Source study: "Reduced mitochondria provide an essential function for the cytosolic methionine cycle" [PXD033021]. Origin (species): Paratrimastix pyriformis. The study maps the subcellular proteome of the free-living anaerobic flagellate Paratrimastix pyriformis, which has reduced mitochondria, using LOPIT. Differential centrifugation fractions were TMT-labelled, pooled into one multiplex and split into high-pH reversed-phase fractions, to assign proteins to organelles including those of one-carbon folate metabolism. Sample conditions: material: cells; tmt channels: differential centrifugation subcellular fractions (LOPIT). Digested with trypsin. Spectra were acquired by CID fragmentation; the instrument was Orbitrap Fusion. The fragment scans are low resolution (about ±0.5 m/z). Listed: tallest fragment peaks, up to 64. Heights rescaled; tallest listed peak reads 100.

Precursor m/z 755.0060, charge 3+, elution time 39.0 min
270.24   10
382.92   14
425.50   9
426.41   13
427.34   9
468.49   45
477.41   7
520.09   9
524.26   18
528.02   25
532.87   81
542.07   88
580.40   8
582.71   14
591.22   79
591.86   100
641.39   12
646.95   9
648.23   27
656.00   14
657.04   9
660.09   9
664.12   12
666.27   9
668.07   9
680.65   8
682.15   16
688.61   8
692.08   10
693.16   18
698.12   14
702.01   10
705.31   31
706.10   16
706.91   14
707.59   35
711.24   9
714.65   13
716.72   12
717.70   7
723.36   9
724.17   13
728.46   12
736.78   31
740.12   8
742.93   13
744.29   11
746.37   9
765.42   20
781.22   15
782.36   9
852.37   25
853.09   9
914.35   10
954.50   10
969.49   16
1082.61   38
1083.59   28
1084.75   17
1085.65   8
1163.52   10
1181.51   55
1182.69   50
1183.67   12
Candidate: (+229.16)-HNNGEATEPDGM(+15.99)GGFNNTR
Est. probability: 0.90
Modified residues: a TMT 6/10/11-plex tag on the N-terminus and oxidation on M12; Elemental formula: C88[13C]4H140N29[15N]O35S; Explained intensity: 34%; Bond coverage: 5 of 18; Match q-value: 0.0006; Protein: AMP-activated protein kinase glycogen-binding domain-containing protein (PAPYR_6562, A0ABQ8UGH8); Position in protein: 236-254; Species: Paratrimastix pyriformis
Peaks accounted for: 765.42 = y7, 969.49 = y9 +GM(+15.99), 1181.51 = y11 +PD, 591.22 = y11(2+), 656.00 = y12(2+) +E, 852.37 = b6, 477.41 = b7(2+) +T, 1082.61 = b8 +E, 542.07 = b8(2+), 648.23 = b10(2+) +PD, 1083.59 = b8+i, 1182.69 = y11+i